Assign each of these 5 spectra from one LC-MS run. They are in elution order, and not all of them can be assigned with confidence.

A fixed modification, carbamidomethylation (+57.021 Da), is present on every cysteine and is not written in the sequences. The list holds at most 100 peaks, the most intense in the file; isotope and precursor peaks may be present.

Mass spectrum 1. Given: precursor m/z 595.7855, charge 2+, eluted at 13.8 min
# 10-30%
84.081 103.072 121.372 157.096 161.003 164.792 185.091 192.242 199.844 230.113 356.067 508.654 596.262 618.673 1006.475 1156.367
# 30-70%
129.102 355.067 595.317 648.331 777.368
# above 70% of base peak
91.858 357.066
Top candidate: SPTQESGNSGVK - 0.90
Chemical formula: C47H79N15O21
Backbone bonds with an ion: 3 of 11
Identified fragments:
84.081  imm K-NH3
129.102  y1-H2O
157.096  a2
185.091  b2
648.331  y7
777.368  y8
1006.475  y10

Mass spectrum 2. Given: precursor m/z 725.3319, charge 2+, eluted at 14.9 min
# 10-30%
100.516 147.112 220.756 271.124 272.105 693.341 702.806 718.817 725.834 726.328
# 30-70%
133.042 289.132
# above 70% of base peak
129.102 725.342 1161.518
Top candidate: CKGPENAGSTAETK - 0.60
Identified fragments:
129.102  y1-H2O
133.042  a1
147.112  y1
271.124  b2-H2O
272.105  b2-NH3
289.132  b2
693.341  y7
1161.518  y12

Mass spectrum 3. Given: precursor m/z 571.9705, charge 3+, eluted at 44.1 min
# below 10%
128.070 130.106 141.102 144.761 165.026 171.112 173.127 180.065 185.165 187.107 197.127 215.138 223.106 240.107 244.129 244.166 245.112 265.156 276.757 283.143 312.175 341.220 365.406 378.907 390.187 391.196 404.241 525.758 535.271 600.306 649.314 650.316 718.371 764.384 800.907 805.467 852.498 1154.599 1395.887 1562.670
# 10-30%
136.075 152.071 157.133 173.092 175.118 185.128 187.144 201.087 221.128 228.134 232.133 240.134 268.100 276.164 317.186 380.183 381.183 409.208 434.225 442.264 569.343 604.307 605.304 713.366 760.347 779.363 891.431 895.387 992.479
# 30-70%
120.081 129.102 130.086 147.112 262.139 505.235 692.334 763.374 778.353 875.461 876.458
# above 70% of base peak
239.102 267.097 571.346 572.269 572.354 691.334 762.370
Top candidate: VQKPTPATLENTATDK - 0.99
Chemical formula: C73H124N20O27
Backbone bonds with an ion: 9 of 15
Identified fragments:
129.102  y1-H2O
130.086  y1-NH3
130.106  y1-H2O iso1
147.112  y1
173.092  y3-H2O²⁺
228.134  b2
244.129  y2-H2O
245.112  y2-NH3
262.139  y2
317.186  b6-H2O²⁺
434.225  y4
535.271  y5
649.314  y6
718.371  b14-NH3²⁺
760.347  y7-H2O
778.353  y7
779.363  y7 iso1
891.431  y8
992.479  y9

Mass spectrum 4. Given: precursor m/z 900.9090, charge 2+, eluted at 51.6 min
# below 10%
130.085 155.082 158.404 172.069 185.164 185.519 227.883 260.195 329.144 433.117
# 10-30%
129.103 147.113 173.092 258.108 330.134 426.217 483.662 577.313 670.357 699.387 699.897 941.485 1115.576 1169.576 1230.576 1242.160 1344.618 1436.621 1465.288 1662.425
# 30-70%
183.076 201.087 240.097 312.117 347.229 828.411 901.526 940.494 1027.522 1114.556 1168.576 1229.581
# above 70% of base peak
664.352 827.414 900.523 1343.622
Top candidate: EAEQNDSSLYSTESLK - 0.99
Chemical formula: C74H117N19O33
Backbone bonds with an ion: 13 of 15
Identified fragments:
129.103  y1-H2O
130.085  y1-NH3
147.113  y1
173.092  a2
183.076  b2-H2O
201.087  b2
240.097  int(EQ-H2O)
258.108  int(EQ)
260.195  y2
312.117  b3-H2O
329.144  int(AEQ)
330.134  b3
347.229  y3
577.313  y5
664.352  y6
827.414  y7
828.411  y7 iso1
940.494  y8
1027.522  y9
1114.556  y10
1229.581  y11
1230.576  y11 iso1
1343.622  y12
1344.618  y12 iso1

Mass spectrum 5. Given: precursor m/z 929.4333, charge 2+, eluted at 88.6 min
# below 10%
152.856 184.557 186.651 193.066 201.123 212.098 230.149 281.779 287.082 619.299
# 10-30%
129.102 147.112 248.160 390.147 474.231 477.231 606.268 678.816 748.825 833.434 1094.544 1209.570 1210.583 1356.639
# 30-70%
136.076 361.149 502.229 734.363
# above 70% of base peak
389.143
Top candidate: (pyro)-QNYLFDNFVKENDTK - 0.99
Chemical formula: C84H120N20O28
Backbone bonds with an ion: 10 of 14
Identified fragments:
129.102  y1-H2O
136.076  imm Y
147.112  y1
230.149  y2-H2O
248.160  y2
361.149  a3
389.143  b3
390.147  b3 iso1
474.231  a4
477.231  y4
502.229  b4
606.268  y5
678.816  y11²⁺
734.363  y6
833.434  y7
1094.544  y9
1209.570  y10
1210.583  y10 iso1
1356.639  y11

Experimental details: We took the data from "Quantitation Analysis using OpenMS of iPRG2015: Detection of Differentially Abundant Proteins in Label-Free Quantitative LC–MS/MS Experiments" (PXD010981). The specimen is from Saccharomyces cerevisiae. Conditions of this sample: strain: S288c (ATCC 204508); material: tryptic digest of whole cells with spiked-in protein digests; spike-in mixture: sample 1. Cleavage enzyme: trypsin. Run on Q Exactive, fragmented with HCD.